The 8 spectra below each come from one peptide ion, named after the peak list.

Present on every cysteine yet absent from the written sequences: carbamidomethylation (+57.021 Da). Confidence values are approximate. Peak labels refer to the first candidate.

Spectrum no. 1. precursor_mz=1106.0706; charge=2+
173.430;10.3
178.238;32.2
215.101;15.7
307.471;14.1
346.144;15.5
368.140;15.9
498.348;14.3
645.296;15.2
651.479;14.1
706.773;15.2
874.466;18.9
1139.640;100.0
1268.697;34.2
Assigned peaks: 215.101 b2, 346.144 b3, 645.296 b6, 1139.640 y11, 1268.697 y12
Proposed sequence: DVMADLAQVEPAVIEAQNAVK
ID confidence: probable, 90%
Modified residues: none
Explained intensity: 57%
Bonds covered: 5 of 20

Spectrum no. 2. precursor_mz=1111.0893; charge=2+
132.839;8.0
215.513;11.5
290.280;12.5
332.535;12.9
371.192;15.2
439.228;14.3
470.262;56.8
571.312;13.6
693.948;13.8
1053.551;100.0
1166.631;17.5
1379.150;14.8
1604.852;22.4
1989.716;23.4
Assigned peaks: 371.192 b4-H2O, 439.228 PNNI internal, 470.262 y4, 571.312 y5, 1053.551 y10, 1166.631 y11, 1604.852 y15
Proposed sequence: SSTILDPNNIIPSQGITPPEK
ID confidence: probable, 90%
Modified residues: none
Explained intensity: 71%
Bonds covered: 5 of 20

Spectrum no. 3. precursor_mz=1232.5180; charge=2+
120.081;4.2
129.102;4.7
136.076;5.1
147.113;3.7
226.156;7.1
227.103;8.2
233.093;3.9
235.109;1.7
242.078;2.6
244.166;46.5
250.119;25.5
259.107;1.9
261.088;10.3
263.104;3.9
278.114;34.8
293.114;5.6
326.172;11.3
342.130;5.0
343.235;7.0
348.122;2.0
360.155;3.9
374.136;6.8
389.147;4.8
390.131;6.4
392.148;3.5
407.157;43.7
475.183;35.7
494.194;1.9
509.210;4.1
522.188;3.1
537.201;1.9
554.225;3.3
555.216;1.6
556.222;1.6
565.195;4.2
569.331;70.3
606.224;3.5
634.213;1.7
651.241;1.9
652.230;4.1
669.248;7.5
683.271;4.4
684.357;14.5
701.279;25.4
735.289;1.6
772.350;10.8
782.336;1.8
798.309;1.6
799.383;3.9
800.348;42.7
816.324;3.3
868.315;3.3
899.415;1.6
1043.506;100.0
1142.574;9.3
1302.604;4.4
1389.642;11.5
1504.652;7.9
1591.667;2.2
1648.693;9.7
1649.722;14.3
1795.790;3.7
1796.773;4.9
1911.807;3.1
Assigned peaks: 120.081 F immonium, 129.102 y1-H2O, 136.076 Y immonium, 147.113 y1, 226.156 y2-H2O, 227.103 PE internal, 235.109 FD-CO internal, 244.166 y2, 250.119 a2, 261.088 b2-NH3, 263.104 FD internal, 278.114 b2, 293.114 YE internal, 326.172 PEV internal, 342.130 DPE internal, 343.235 y3, 360.155 PFD internal, 374.136 EFD-H2O internal, 389.147 b3-H2O, 390.131 b3-NH3, 392.148 EFD internal, 407.157 b3, 475.183 PFDD internal, 537.201 b4-NH3, 554.225 b4, 569.331 y5, 651.241 b5-H2O, 652.230 b5-NH3, 669.248 b5, 684.357 y6, 701.279 PFDDPE internal, 798.309 b6-H2O, 799.383 y7, 816.324 b6, 1043.506 y9, 1142.574 y10, 1302.604 y11, 1389.642 y12, 1504.652 y13, 1795.790 y16
Proposed sequence: NYEFDFGSDSCVPFDDPEVPK
ID confidence: confident, 99%
Modified residues: only the fixed ones
Explained intensity: 81%
Bonds covered: 16 of 20
Protein's organism: Trichoplusia ni

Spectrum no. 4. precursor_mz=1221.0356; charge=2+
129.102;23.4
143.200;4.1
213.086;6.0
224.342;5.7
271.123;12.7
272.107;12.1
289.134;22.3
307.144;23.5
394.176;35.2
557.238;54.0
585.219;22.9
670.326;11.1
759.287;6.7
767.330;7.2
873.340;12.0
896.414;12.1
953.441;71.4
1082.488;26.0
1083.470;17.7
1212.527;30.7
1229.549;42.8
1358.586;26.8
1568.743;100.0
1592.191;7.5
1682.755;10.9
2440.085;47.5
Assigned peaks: 129.102 y1-H2O, 213.086 PD internal, 271.123 b2-H2O, 272.107 b2-NH3, 289.134 b2, 307.144 y2, 394.176 y3, 557.238 y4, 585.219 PDEEN internal, 670.326 y5, 759.287 b6, 873.340 b7, 896.414 y7, 953.441 y8, 1082.488 y9, 1083.470 b9, 1212.527 b10, 1229.549 y10, 1358.586 y11, 1568.743 y13, 1682.755 y14
Proposed sequence: CKPDEENPLEFEGPEIYSCK
ID confidence: confident, 99%
Modified residues: only the fixed ones
Explained intensity: 89%
Bonds covered: 12 of 19
Protein's organism: Trichoplusia ni

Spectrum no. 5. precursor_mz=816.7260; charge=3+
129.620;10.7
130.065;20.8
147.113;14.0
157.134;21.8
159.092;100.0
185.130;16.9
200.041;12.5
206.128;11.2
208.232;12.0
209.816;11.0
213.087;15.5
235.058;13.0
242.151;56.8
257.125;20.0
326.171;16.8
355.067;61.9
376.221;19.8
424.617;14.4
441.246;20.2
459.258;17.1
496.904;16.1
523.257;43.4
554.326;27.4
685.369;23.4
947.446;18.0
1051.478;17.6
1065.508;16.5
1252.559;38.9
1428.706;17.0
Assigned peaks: 147.113 y1, 157.134 a2, 159.092 W immonium, 185.130 b2, 213.087 PD internal, 242.151 b3, 257.125 GAQ internal, 326.171 PDL internal, 376.221 y4, 441.246 b5, 459.258 y5-CH4SO, 523.257 y5, 554.326 b6, 685.369 b7, 1051.478 y10, 1252.559 y12
Proposed sequence: ALGAQIMPDLWSNSNNNVM(+15.99)GTAK
ID confidence: probable, 90%
Modified residues: oxidation on M19
Explained intensity: 67%
Bonds covered: 10 of 22
Protein's organism: Trichoplusia ni

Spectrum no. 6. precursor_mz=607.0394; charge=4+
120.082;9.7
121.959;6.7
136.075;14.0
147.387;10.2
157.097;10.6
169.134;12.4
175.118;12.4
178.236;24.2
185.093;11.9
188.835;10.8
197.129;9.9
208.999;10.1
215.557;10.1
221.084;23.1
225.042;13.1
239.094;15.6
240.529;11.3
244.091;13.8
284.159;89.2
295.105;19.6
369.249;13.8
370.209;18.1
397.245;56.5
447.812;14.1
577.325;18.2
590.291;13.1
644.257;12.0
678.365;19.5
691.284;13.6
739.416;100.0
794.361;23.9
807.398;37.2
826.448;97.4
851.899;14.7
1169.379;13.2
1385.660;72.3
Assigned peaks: 157.097 a2, 169.134 PV-CO internal, 185.093 b2, 197.129 PV internal, 244.091 EN internal, 284.159 b3, 369.249 a4, 370.209 y6²⁺, 397.245 b4, 577.325 b6-H2O, 644.257 PTENSD internal, 739.416 y6, 794.361 y14²⁺, 826.448 y7, 1385.660 y12
Proposed sequence: SPVIPTENSDSDDELSPETHKK
ID confidence: probable, 90%
Modified residues: none
Explained intensity: 64%
Bonds covered: 7 of 21
Protein's organism: Trichoplusia ni

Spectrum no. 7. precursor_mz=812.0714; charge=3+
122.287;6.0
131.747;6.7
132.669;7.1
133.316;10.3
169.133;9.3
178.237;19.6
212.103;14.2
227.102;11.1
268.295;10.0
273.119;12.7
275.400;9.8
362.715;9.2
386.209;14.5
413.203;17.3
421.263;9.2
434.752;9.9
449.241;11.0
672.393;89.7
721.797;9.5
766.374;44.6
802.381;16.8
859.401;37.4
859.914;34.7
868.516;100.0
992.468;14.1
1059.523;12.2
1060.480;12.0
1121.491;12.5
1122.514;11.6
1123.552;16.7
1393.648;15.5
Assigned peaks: 227.102 EP internal, 413.203 PTVD internal, 672.393 y6, 766.374 b7, 868.516 y8, 992.468 b9
Proposed sequence: LVHATDEPEEEQTSPVPTVDIK
ID confidence: probable, 90%
Modified residues: none
Explained intensity: 45%
Bonds covered: 4 of 21

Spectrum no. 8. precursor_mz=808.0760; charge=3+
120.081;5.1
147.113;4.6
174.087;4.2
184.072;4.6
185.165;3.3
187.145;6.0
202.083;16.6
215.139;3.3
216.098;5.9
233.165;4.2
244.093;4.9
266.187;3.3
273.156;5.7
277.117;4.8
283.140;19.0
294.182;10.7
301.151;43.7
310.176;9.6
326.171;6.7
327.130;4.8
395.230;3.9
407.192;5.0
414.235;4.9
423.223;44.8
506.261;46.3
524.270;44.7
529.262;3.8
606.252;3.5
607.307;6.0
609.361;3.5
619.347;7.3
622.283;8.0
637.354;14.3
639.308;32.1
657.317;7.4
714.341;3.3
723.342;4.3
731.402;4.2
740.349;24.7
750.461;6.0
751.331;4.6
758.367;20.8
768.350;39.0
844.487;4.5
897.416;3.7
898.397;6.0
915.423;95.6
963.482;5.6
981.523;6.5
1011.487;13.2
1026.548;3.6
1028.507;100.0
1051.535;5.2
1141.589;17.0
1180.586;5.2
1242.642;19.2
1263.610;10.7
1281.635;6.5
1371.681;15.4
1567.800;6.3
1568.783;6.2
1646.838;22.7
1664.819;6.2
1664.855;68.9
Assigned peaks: 120.081 F immonium, 147.113 y1, 174.087 a2, 184.072 b2-H2O, 187.145 TI-CO internal, 202.083 b2, 215.139 TI internal, 216.098 NT internal, 244.093 EN internal, 273.156 a3, 277.117 FE internal, 283.140 b3-H2O, 294.182 PPV internal, 301.151 b3, 310.176 y2, 326.171 PVE internal, 395.230 TPPV internal, 407.192 y3-NH3, 414.235 b4, 423.223 PPVE internal, 524.270 PPVET internal, 529.262 b5, 622.283 y5-NH3, 637.354 PPVETI internal, 639.308 y5, 657.317 b7, 751.331 y6-NH3, 758.367 b8, 768.350 y6, 897.416 y7-H2O, 898.397 y7-NH3, 915.423 y7, 1011.487 y8-NH3, 1028.507 y8, 1051.535 b11, 1141.589 y9, 1180.586 b12, 1242.642 y10, 1281.635 b13, 1371.681 y11, 1567.800 y13, 1646.838 y14-H2O, 1664.855 y14
Proposed sequence: NSVLDGATPPVETIIFENTNYK
ID confidence: confident, 99%
Modified residues: none
Explained intensity: 82%
Bonds covered: 16 of 21
Protein's organism: Trichoplusia ni

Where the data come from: Organisms in this study: Spodoptera frugiperda and Trichoplusia ni. Digestion was done with trypsin. The software merged each recognised isotope cluster into one peak at charge 1.